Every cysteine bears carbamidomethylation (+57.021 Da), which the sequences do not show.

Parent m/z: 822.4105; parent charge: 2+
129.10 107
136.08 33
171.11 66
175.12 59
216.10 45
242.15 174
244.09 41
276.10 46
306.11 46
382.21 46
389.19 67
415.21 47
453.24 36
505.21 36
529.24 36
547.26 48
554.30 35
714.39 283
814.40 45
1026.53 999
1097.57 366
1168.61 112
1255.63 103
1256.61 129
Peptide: LGAM[+15.9949]SAAPSQPNSQIR (confident, 99%)
PTMs: oxidation on M4
Monoisotopic mass: 1642.8097 Da
Bond coverage: 8 of 15
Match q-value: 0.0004
Species: Homo sapiens
Observed mass: 1642.806 Da
Fragment ions: 175.12 [y(1)], 714.39 [y(6)], 1026.53 [y(9)], 1097.57 [y(10)], 1168.61 [y(11)], 1255.63 [y(12)], 171.11 [b(2)], 242.15 [b(3)], 389.19 [b(4)], 547.26 [b(6)], 529.24 [b(6)-H2O], 554.30 [b(7)-CH4SO], 216.10 [int(SQ)], 276.10 [int(GAM[+15.9949])], 306.11 [int(AM[+15.9949]S)]

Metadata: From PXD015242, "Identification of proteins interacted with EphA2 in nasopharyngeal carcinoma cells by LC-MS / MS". Biological source: Homo sapiens. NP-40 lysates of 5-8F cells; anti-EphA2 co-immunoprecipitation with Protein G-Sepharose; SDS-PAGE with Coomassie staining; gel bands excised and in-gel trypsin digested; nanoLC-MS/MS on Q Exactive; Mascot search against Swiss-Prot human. Recorded for this sample: strain: 5-8F nasopharyngeal carcinoma cell line; material: cell lysate; health: nasopharyngeal carcinoma; extract: anti-EphA2 co-immunoprecipitate, SDS-PAGE in-gel tryptic digest. Proteins were digested with trypsin. Spectra were acquired by HCD fragmentation; the instrument was Q Exactive.